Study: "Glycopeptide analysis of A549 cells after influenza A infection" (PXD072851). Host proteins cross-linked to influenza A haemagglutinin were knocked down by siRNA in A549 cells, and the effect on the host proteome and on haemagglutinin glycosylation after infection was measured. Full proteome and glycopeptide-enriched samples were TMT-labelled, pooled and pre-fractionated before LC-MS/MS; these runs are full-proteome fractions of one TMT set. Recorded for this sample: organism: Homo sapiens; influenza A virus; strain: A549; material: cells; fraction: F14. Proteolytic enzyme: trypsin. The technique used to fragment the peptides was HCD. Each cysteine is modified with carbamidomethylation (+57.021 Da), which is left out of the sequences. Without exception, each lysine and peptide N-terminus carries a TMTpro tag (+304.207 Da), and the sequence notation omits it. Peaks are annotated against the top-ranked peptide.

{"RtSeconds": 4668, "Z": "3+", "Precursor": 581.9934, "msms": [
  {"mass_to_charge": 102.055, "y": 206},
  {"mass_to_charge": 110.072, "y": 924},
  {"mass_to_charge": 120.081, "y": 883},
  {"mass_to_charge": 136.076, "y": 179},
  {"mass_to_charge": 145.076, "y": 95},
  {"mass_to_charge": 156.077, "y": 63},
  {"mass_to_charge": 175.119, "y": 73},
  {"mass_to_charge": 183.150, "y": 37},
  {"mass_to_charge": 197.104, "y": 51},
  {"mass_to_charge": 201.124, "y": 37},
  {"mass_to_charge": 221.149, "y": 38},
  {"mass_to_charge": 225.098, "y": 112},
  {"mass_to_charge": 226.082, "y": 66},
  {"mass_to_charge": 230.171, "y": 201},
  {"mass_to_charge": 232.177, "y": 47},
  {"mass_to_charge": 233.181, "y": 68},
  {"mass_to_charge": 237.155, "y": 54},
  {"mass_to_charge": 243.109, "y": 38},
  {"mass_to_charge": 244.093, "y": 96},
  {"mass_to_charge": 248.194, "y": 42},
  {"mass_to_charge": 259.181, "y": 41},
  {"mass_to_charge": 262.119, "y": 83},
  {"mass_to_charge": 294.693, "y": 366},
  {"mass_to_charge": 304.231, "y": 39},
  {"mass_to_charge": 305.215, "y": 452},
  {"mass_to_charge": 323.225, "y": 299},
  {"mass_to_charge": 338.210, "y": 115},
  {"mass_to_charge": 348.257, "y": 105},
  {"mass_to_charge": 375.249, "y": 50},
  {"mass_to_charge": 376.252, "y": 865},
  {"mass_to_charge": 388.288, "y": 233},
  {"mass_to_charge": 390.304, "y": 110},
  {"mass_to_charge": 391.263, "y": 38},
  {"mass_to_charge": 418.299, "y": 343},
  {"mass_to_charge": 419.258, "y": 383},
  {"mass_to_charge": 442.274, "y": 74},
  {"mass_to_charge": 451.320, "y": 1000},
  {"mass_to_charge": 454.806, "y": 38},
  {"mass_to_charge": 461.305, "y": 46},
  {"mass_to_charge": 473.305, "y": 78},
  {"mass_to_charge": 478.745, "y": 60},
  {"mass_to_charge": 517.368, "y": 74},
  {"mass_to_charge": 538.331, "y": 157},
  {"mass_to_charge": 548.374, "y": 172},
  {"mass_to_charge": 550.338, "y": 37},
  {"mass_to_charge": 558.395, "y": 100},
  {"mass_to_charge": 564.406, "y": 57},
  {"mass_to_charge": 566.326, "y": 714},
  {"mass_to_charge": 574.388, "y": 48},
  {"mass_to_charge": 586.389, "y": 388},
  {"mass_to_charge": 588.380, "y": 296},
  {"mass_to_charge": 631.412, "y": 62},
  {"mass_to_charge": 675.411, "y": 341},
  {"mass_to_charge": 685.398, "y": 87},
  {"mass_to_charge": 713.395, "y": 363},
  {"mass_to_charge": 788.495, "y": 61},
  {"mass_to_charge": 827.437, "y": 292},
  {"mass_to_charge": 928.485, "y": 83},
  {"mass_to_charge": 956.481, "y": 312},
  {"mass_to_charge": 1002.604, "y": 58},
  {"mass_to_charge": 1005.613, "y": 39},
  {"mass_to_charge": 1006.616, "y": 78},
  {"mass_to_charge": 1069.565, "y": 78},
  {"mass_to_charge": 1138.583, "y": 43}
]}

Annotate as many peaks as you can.
451.320 (y1 +K); 588.380 (y2 +H); 294.693 (y2^2+); 675.411 (y3 +S); 338.210 (y3^2+); 788.495 (y4 +L); 419.258 (b1 +N); 566.326 (b2 +F); 713.395 (b3 +F); 827.437 (b4 +N); 956.481 (b5 +E); 1069.565 (b6 +L); 1138.583 (b7-H2O); 391.263 (a1); 538.331 (a2); 685.398 (a3); 928.485 (a5); 197.104 (int SH-CO); 201.124 (int LS); 225.098 (int SH); 226.082 (int NE-H2O); 244.093 (int NE); 262.119 (int FN); 102.055 (E immonium); 110.072 (H immonium); 120.081 (F immonium); 305.215 (tag ion)

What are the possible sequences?
1. NFFNELSHK	very high

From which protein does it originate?
Condensin complex subunit 1 (NCAPD2, Q15021, Homo sapiens), residues 1151 to 1159.

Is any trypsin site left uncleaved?
Zero.

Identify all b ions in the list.
b1, b2, b3, b4, b5 and b6.